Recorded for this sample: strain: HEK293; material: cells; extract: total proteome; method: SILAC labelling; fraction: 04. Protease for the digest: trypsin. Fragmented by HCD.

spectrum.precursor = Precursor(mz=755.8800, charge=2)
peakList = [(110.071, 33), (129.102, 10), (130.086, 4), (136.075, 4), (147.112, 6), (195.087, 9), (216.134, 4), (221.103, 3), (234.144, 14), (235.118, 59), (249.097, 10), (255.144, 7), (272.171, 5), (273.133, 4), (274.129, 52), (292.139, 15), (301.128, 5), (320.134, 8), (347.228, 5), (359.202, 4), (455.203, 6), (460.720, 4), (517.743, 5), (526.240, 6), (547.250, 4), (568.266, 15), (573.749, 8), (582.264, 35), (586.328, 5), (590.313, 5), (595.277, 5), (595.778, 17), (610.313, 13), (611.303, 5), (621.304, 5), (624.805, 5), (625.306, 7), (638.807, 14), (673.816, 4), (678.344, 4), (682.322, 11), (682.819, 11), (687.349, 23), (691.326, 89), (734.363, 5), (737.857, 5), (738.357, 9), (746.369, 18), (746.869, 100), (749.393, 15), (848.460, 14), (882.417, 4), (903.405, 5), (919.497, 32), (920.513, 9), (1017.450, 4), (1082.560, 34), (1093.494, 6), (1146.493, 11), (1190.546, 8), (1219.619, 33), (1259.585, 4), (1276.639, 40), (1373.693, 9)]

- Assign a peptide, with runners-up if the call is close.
  HPGHYAVYNLSPR
P(correct): 0.99
Close rivals: -

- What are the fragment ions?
  110.07 Imm-H; 136.08 Imm-Y; 195.09 internal-GH; 235.12 b2; 255.14 y2-NH3; 272.17 y2; 273.13 internal-HY-CO; 274.13 b3-H2O; 292.14 b3; 301.13 internal-HY; 359.20 y3; 455.20 internal-PGHY; 526.24 internal-PGHYA; 568.27 b10-NH3^2+; 586.33 y5; 610.31 y10^2+; 625.31 internal-PGHYAV; 678.34 y12-H2O^2+; 687.35 y12^2+; 746.87 precursor-H2O^2+; 749.39 y6; 848.46 y7; 919.50 y8; 1082.56 y9; 1219.62 y10; 1276.64 y11; 1373.69 y12

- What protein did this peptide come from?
  Cyclin-G-associated kinase (GAK, O14976), residues 446 to 458.

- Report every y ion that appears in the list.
  y2, y3, y5, y6, y7, y8, y9, y10, y11 and y12.

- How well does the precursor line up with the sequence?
  Error in ppm: -1.5 (calculated m/z 755.8811).

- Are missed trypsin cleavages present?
  None present.